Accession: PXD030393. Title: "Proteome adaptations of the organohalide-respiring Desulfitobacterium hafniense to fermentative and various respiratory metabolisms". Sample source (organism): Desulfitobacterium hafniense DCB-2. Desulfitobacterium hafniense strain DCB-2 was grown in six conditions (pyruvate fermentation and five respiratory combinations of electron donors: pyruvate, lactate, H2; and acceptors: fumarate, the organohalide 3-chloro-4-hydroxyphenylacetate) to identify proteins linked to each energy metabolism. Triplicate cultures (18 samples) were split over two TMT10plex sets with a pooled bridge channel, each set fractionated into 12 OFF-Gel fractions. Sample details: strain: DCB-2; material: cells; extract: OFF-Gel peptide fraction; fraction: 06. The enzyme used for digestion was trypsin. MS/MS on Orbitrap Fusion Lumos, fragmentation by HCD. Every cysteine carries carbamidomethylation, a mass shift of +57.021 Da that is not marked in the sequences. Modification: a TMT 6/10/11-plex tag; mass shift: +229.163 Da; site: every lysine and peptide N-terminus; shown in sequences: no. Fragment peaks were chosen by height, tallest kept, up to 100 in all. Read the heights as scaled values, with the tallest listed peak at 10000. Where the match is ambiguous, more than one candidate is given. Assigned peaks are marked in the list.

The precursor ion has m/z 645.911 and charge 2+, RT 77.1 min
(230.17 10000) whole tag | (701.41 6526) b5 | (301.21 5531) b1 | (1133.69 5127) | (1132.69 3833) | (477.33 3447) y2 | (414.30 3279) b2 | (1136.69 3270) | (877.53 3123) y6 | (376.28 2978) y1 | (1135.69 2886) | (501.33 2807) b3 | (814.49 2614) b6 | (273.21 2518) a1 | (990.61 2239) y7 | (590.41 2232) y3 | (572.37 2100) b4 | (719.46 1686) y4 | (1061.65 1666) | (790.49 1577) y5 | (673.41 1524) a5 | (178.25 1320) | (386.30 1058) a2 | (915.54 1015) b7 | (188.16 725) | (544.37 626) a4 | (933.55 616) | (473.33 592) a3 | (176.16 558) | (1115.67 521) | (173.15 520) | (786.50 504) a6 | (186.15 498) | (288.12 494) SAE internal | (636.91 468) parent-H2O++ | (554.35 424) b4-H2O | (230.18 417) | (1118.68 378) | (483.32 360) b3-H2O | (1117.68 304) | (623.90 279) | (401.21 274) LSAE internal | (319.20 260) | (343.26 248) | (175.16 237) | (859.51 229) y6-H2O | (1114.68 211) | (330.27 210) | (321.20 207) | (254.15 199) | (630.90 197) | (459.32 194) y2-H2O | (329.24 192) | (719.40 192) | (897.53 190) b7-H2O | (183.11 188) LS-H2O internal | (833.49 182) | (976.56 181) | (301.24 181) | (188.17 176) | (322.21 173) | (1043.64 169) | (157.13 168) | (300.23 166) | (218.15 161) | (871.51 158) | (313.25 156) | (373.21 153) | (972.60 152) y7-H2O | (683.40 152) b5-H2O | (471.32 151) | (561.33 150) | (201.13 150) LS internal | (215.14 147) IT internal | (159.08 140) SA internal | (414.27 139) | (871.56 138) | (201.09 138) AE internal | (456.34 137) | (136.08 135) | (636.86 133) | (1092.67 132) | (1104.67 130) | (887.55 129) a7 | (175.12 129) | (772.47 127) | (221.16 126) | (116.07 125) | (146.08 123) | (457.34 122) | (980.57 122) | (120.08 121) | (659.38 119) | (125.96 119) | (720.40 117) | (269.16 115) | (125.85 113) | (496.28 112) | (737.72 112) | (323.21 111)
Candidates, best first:
1) ALSAEITK | 99%
PTMs: only the fixed ones | Protein: peptidylprolyl isomerase (Dhaf_0132, B8FZB8) | Precursor neutral mass: 1289.807 Da | Residues whose order the peaks leave open: none